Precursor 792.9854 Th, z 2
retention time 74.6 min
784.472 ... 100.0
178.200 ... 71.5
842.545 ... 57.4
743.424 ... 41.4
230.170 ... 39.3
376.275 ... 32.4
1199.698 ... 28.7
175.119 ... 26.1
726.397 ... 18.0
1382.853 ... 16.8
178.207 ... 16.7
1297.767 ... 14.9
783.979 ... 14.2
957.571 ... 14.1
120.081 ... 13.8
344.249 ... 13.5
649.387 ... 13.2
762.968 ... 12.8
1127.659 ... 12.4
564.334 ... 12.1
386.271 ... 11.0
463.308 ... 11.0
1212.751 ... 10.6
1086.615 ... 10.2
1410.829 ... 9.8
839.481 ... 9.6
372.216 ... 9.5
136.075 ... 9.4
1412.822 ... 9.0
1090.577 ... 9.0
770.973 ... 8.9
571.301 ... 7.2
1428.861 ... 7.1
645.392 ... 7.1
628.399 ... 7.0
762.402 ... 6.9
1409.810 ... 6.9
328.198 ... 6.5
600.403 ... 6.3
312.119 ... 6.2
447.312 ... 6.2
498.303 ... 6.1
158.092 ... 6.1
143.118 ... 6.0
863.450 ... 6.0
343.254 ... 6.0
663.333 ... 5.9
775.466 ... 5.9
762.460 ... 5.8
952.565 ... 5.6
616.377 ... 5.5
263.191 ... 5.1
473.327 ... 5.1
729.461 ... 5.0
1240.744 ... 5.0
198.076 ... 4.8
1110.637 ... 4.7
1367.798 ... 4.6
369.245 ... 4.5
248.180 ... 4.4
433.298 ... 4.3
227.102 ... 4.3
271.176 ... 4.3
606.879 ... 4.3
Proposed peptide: [TMT6plex]-RLEDILTGLGLR - 99%
Modified residues: a TMT 6/10/11-plex tag on the N-terminus; Theoretical neutral mass: 1583.9562 Da; Precursor error: +0.0 ppm; Intensity explained: 57%; Bonds covered: 10 of 11; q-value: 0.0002; Protein: Haloacid dehalogenase-like hydrolase domain-containing protein 3 (Hdhd3, Q9CYW4); Organism: Mus musculus
Labelled peaks:
784.472 ... 100.0 precursor-17^2+
178.200 ... 71.5 ?
842.545 ... 57.4 y8
743.424 ... 41.4 b4
230.170 ... 39.3 intact tag
376.275 ... 32.4 ?
1199.698 ... 28.7 y11
175.119 ... 26.1 y1
726.397 ... 18.0 b4-17
1382.853 ... 16.8 ?
178.207 ... 16.7 ?
1297.767 ... 14.9 b10
783.979 ... 14.2 precursor-18^2+
957.571 ... 14.1 y9
120.081 ... 13.8 ?
344.249 ... 13.5 ?
649.387 ... 13.2 b10^2+
762.968 ... 12.8 ?
1127.659 ... 12.4 b8
564.334 ... 12.1 b8^2+
386.271 ... 11.0 b1
463.308 ... 11.0 ?
1212.751 ... 10.6 a9
1086.615 ... 10.2 y10
1410.829 ... 9.8 ?
839.481 ... 9.6 b5-17
372.216 ... 9.5 ?
136.075 ... 9.4 ?
1412.822 ... 9.0 ?
1090.577 ... 9.0 ?
770.973 ... 8.9 ?
571.301 ... 7.2 ?
1428.861 ... 7.1 ?
645.392 ... 7.1 ?
628.399 ... 7.0 b3
762.402 ... 6.9 ?
1409.810 ... 6.9 ?
328.198 ... 6.5 y3-17
600.403 ... 6.3 a3
312.119 ... 6.2 ?
447.312 ... 6.2 ?
498.303 ... 6.1 y5-17
158.092 ... 6.1 y1-17
143.118 ... 6.0 ?
863.450 ... 6.0 ?
343.254 ... 6.0 ?
663.333 ... 5.9 ?
775.466 ... 5.9 ?
762.460 ... 5.8 ?
952.565 ... 5.6 b6-17
616.377 ... 5.5 y6
263.191 ... 5.1 ?
473.327 ... 5.1 ?
729.461 ... 5.0 y7
1240.744 ... 5.0 b9
198.076 ... 4.8 ?
1110.637 ... 4.7 b8-17
1367.798 ... 4.6 ?
369.245 ... 4.5 ?
248.180 ... 4.4 ?
433.298 ... 4.3 ?
227.102 ... 4.3 ?
271.176 ... 4.3 y2-17
606.879 ... 4.3 ?

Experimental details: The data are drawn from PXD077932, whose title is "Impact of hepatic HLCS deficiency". The biological material was derived from Mus musculus. Digestion of the proteins employed trypsin. Tandem mass spectra were obtained on Orbitrap Fusion Lumos by means of HCD fragmentation.